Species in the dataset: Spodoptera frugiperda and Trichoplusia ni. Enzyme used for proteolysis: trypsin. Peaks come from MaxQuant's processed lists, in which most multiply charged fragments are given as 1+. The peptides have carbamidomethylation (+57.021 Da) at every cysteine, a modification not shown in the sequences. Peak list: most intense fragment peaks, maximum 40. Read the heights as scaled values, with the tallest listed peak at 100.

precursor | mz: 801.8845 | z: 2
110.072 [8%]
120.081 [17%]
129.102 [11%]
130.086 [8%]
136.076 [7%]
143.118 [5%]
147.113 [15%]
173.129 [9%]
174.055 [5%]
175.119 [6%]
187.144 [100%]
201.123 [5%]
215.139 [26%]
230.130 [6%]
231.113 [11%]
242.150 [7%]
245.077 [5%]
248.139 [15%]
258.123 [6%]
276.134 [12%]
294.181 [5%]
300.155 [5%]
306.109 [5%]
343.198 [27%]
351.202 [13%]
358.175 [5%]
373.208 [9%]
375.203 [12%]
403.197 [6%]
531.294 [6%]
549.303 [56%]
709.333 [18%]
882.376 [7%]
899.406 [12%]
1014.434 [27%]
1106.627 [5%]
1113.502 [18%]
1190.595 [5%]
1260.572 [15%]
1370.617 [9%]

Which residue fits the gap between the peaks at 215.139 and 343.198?
The residue mass of glutamine (Q) is 128.059, which matches the gap of 128.059.

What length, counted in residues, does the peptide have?
Residue count: 13.

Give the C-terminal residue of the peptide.
Lysine, i.e. K.

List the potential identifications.
TIQFVDW(+3.99)CPTGFK
Certainty: good

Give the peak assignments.
120.081 imm(F)
129.102 y1-H2O
130.086 y1-NH3
147.113 y1
187.144 a2
215.139 b2
242.150 internal-IQ
248.139 internal-QF-CO
276.134 internal-QF
294.181 y2
306.109 internal-DW(+3.99)
343.198 b3
351.202 y3
375.203 internal-QFV
403.197 internal-PTGF
531.294 y5-H2O
549.303 y5
709.333 y6
882.376 y7-NH3
899.406 y7
1014.434 y8
1113.502 y9
1260.572 y10
1370.617 y11-H2O

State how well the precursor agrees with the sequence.
The mass error is -0.2 ppm, as the calculated m/z is 801.8847.